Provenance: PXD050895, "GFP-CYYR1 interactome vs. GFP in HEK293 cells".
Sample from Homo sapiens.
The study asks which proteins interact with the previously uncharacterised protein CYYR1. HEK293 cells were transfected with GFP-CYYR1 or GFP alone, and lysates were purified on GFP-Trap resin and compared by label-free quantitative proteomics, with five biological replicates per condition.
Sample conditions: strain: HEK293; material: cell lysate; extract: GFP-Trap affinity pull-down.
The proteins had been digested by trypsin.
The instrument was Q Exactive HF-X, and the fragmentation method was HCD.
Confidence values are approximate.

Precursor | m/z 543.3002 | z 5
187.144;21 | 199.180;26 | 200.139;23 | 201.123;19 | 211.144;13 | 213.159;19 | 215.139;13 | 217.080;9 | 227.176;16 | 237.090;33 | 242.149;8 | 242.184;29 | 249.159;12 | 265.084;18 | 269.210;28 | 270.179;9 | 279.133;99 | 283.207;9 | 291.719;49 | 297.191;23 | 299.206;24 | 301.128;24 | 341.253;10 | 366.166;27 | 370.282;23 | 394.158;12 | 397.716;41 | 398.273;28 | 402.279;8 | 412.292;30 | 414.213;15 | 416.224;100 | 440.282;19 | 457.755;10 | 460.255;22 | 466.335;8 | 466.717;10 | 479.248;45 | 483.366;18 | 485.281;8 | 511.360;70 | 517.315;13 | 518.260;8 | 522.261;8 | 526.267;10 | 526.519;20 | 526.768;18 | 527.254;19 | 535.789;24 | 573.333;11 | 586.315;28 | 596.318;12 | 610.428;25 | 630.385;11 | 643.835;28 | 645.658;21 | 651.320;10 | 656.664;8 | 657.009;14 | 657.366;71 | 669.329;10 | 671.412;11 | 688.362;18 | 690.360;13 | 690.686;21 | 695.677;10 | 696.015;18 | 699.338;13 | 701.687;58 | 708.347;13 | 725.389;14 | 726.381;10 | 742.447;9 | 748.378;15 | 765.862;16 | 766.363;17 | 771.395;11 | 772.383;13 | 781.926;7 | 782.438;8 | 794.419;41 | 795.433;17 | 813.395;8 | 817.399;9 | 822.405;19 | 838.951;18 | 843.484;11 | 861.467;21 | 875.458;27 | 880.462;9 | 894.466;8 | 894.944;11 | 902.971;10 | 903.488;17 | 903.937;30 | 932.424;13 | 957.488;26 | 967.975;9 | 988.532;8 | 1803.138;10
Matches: {"VIKAVVPAKYLDEDTIYHLQPSGR": "99%"}
Chemical formula: C124H198N32O36; Calculated monoisotopic mass: 2711.4647 Da; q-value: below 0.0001; From protein: S-adenosylmethionine synthase isoform type-2 (MAT2A, P31153)
Annotated peaks: 213.16 is b2, 270.18 is internal AVV, 297.19 is internal PAK, 299.21 is internal KAV, 341.25 is b3, 397.72 is y7++, 398.27 is internal KAVV, 412.29 is b4, 414.21 is internal IYH, 416.22 is y4, 460.26 is internal PAKY, 479.25 is y8++, 483.37 is a5, 511.36 is b5, 526.27 is y5-H2O, 527.25 is y5-NH3, 535.79 is y9++, 586.32 is y10++, 610.43 is b6, 645.66 is y16+++, 657.37 is y6, 669.33 is y17+++, 688.36 is internal PAKYLD, 699.34 is y12-H2O++, 701.69 is y18+++, 708.35 is y12++, 765.86 is y13++, 766.36 is y13++ M+1, 794.42 is y7, 813.40 is y14-H2O++, 822.41 is y14++, 903.94 is y15++, 957.49 is y8, 967.98 is y16++